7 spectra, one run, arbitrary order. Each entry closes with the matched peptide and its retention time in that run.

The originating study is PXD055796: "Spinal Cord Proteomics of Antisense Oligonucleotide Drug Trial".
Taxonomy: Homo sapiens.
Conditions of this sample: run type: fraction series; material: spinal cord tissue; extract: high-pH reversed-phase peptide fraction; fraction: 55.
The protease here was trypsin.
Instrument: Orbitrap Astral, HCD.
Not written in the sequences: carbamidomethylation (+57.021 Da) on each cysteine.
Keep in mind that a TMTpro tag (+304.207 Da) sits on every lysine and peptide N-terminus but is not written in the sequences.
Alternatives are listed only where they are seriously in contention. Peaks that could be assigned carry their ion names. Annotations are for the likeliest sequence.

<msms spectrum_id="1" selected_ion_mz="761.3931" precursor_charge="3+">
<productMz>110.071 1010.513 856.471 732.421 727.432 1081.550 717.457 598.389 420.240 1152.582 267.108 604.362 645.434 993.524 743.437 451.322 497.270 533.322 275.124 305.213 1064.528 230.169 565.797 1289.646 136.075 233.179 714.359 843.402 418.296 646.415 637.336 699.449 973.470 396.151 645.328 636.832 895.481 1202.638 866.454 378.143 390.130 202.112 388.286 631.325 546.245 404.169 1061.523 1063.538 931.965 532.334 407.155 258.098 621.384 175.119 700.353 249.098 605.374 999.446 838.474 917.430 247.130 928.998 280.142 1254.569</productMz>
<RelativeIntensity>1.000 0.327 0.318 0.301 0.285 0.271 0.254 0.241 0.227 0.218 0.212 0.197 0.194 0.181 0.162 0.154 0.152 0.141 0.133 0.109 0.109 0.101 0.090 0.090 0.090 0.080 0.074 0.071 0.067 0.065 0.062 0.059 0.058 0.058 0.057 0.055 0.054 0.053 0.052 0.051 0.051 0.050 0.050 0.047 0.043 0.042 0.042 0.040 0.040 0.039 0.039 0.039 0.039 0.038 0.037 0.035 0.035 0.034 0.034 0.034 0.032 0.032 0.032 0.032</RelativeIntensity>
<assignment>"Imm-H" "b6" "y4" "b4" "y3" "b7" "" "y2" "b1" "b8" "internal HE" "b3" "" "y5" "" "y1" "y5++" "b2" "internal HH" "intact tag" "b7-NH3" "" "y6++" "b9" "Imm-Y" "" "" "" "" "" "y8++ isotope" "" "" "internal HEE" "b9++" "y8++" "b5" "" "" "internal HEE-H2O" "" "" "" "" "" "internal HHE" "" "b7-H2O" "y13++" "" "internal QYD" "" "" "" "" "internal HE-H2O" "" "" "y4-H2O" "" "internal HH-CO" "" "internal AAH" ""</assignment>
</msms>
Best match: DLAQYDAAHHEEFK (confidence 99%)
RT (min): 3.7

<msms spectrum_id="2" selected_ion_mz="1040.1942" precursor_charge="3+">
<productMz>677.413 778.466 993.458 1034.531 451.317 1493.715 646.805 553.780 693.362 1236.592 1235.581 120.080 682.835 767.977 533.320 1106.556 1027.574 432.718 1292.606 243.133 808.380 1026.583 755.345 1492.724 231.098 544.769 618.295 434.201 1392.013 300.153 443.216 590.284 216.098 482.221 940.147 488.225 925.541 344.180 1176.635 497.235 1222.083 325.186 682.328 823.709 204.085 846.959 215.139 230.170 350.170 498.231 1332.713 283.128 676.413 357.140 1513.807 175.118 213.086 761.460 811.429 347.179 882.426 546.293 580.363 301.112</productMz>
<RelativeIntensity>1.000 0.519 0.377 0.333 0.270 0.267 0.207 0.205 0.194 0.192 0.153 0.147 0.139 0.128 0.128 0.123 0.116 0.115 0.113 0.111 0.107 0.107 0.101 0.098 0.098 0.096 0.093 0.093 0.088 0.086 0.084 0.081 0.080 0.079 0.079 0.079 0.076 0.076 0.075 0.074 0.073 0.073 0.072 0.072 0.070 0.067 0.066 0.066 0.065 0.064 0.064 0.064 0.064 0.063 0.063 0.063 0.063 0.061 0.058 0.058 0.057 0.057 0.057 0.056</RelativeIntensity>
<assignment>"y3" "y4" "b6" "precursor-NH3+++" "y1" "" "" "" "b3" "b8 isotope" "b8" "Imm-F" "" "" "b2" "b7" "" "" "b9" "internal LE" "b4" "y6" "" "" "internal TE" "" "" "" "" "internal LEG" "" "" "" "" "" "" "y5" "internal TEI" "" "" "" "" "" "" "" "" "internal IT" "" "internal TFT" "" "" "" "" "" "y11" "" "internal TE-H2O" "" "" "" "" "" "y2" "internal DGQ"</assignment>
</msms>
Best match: DLCDGQLEGAEIGSTEITFTPEK (confidence 99%)
RT (min): 11.9

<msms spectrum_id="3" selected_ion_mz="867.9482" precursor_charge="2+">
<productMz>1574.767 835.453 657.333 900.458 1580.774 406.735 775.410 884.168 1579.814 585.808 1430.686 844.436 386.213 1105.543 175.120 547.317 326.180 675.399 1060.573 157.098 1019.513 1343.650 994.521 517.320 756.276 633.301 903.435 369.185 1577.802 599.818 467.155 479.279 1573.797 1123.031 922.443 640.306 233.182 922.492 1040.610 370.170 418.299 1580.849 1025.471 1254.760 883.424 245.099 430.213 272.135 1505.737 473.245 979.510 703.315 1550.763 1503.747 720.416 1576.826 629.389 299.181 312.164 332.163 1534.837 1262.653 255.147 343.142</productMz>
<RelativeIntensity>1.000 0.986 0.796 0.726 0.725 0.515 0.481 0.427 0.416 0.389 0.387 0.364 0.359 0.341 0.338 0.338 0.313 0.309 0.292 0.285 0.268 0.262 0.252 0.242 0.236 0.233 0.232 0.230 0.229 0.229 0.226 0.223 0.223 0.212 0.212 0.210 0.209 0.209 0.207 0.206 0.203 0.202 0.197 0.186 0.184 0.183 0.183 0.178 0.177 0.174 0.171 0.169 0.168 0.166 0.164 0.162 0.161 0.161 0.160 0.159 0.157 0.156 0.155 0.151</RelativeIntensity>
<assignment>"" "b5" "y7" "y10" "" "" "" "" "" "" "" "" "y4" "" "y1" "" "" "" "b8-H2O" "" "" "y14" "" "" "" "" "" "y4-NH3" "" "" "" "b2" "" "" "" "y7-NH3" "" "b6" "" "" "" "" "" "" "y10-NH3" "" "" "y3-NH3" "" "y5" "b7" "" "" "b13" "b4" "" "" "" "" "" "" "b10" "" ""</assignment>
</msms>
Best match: SSQLDSGVPSSPGGR (confidence 99%)
RT (min): 2.4

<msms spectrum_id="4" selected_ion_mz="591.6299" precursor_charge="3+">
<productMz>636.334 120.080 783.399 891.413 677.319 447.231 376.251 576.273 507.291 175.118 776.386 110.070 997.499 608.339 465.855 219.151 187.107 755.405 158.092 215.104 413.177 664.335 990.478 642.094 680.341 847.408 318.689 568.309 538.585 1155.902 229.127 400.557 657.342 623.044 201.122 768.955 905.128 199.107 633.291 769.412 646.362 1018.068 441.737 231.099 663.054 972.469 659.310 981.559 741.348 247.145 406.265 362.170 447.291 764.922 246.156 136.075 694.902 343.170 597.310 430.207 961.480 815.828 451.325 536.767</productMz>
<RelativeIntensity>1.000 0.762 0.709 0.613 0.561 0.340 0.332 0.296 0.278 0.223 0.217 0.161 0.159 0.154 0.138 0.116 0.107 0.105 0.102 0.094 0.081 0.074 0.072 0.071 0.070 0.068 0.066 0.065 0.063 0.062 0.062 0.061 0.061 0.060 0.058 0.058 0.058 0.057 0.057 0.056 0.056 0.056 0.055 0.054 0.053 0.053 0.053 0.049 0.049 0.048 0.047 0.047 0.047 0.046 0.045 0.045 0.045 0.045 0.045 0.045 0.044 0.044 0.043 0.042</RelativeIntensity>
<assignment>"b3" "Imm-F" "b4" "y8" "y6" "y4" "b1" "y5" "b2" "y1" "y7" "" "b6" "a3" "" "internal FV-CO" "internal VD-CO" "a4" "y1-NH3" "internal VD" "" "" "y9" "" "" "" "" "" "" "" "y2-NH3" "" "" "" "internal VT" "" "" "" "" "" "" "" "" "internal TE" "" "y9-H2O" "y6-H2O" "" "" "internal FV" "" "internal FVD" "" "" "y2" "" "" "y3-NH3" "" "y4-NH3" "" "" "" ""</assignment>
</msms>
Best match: AMEFVDVTESNAR (confidence 99%)
RT (min): 7.6

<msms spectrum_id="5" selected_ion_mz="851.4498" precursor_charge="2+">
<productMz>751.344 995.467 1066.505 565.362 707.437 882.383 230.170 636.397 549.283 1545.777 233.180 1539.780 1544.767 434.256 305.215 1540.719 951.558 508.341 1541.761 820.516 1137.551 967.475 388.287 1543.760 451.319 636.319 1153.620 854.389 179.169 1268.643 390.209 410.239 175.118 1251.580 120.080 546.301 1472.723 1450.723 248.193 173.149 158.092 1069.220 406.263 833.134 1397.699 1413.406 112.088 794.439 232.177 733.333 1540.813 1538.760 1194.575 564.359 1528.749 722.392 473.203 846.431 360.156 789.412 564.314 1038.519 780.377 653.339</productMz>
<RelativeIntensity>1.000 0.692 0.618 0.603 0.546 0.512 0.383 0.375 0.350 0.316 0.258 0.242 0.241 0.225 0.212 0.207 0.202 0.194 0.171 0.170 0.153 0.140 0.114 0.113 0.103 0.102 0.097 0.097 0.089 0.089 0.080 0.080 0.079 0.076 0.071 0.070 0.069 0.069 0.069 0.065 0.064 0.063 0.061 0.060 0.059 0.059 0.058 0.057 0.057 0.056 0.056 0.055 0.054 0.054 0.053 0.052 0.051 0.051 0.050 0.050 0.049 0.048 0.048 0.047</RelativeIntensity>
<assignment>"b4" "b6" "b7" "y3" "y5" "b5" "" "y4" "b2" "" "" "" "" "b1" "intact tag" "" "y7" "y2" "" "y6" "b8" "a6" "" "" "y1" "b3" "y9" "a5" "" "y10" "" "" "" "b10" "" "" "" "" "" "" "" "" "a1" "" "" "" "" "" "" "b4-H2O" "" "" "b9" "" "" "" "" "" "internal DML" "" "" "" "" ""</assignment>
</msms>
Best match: EDSDMLAAGGK (confidence 99%)
RT (min): 4.5

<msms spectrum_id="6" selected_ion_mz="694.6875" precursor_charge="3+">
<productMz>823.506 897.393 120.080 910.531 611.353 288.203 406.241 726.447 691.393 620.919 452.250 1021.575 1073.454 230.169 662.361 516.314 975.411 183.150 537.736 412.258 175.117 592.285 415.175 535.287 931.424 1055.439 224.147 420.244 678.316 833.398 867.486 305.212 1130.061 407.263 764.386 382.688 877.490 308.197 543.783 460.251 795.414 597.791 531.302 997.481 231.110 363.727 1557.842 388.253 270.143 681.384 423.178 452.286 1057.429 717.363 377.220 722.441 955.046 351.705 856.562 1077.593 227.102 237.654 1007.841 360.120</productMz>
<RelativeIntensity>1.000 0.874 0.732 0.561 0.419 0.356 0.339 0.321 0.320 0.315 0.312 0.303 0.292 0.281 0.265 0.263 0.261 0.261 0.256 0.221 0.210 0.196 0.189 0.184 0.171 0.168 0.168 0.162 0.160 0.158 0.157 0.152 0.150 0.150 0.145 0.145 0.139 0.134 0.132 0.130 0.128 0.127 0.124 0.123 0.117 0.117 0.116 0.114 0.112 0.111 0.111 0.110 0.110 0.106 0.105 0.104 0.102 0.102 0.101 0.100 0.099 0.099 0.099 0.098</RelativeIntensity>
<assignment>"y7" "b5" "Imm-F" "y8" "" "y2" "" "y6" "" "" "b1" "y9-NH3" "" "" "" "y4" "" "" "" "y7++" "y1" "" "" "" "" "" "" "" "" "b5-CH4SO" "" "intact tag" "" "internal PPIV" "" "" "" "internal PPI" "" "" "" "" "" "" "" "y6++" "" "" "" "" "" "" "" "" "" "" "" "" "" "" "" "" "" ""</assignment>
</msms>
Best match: M[Oxidation]SQDDFQSPPIVELR (confidence 99%)
RT (min): 8.4

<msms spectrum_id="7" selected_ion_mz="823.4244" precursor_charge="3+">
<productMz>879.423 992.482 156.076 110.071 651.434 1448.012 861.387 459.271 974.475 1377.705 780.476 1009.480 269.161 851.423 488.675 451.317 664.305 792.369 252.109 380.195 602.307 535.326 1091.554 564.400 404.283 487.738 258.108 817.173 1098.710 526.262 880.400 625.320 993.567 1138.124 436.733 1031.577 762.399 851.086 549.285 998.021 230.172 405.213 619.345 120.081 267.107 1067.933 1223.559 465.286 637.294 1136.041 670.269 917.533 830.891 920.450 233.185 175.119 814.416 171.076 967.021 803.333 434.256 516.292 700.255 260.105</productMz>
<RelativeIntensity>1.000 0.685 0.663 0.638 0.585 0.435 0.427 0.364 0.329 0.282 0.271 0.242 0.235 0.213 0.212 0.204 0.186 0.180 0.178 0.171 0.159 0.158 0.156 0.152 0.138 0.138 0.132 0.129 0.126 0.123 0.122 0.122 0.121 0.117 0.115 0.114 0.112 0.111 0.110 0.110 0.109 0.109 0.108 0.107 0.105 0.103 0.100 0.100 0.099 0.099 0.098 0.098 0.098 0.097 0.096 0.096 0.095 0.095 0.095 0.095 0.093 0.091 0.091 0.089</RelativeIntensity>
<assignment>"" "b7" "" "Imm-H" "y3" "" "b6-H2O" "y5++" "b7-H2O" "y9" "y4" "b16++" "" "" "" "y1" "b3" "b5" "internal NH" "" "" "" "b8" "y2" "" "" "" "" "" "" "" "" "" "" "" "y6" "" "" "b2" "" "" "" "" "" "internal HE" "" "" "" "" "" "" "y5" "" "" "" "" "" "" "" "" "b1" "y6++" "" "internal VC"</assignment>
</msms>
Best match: EDDGASIVCSVNHESLK (confidence 99%)
RT (min): 5.9